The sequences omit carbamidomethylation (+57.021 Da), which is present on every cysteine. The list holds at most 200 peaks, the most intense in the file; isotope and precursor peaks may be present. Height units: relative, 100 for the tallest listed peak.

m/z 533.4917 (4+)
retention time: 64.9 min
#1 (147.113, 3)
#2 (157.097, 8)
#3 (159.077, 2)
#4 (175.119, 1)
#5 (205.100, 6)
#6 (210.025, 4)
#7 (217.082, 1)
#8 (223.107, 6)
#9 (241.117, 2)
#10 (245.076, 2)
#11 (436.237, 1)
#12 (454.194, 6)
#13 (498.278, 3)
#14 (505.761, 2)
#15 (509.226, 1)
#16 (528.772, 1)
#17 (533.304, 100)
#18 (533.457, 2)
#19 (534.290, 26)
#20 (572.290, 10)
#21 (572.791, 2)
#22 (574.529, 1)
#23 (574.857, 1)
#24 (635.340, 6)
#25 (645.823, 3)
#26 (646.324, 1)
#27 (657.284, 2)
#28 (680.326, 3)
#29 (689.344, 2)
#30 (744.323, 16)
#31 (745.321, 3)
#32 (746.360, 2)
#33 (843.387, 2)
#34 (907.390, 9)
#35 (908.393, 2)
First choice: TMDEYNSFSGQHVHHVSR (confidence 99%)
Modified residues: none
Elemental formula: C90H131N29O30S
Mass error: +1.9 ppm
Intensity explained: 17%
Bond coverage: 9 of 17
Taxon: Pseudomonas putida
Order not fixed by the main ion series: T1-Y5, G10-Q11, H12-V13, H15-S17
What each peak is: y(1) (175.119), a(2) (205.100), y(7)++ (436.237), y(4) (498.278), y(9)++ (528.772), y(10)++ (572.290), y(10)++ 13C (572.791), y(5) (635.340), y(11)++ (645.823), y(11)++ 13C (646.324), y(12)-H2O++ (680.326), y(12)++ (689.344), y(13)++ (746.360)

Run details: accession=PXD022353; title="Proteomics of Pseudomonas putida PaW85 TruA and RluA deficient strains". Species of origin: Pseudomonas putida KT2440. Proteins were digested with trypsin. The mass spectrometer was LTQ Orbitrap XL.